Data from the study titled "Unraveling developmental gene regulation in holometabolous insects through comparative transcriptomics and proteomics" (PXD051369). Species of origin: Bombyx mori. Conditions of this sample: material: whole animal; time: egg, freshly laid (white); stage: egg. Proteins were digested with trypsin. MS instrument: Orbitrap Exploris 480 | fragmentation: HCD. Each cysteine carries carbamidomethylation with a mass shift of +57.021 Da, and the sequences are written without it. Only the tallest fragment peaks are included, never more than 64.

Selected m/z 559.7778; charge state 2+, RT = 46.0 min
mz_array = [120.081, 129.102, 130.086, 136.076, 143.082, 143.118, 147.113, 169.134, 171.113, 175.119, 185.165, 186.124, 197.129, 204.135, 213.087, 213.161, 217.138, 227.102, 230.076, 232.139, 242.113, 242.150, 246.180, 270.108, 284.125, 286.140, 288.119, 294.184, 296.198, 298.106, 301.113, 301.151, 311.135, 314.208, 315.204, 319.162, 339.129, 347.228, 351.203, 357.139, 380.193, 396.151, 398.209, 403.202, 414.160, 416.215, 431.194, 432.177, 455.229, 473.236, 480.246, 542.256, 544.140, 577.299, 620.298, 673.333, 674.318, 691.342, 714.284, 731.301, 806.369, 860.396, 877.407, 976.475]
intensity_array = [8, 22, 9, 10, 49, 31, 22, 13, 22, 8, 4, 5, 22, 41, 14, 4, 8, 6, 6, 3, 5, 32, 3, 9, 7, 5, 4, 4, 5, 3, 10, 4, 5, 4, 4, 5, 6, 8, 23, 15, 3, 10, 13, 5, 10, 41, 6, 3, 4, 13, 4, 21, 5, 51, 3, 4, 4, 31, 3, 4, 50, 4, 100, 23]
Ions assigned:
y1: 147.113
y2: 294.184
y3: 351.203
y4: 480.246
y5: 577.299
y6: 691.342
y7: 806.369
y8: 877.407
y9: 976.475
b2: 143.082
b3: 242.150
b6: 542.256
y1-H2O: 129.102
y1-NH3: 130.086
y6-H2O: 673.333
y6-NH3: 674.318
internal AV-CO: 143.118
internal AV: 171.113
internal PE: 227.102
internal DN: 230.076
internal PEG: 284.125
internal VAD: 286.140
internal ADN: 301.113
internal PEGF: 431.194
imm(F): 120.081
Likeliest peptide: AAVADNPEGFK (confidence 99%)
Modified residues: none
Chemical formula: C49H75N13O17
Monoisotopic mass: 1117.5404 Da
Precursor mass error: +0.6 ppm
Cleavages seen: 9 of 10
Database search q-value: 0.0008
Specificity: one end was not made by the enzyme
Residues the ladder does not order: none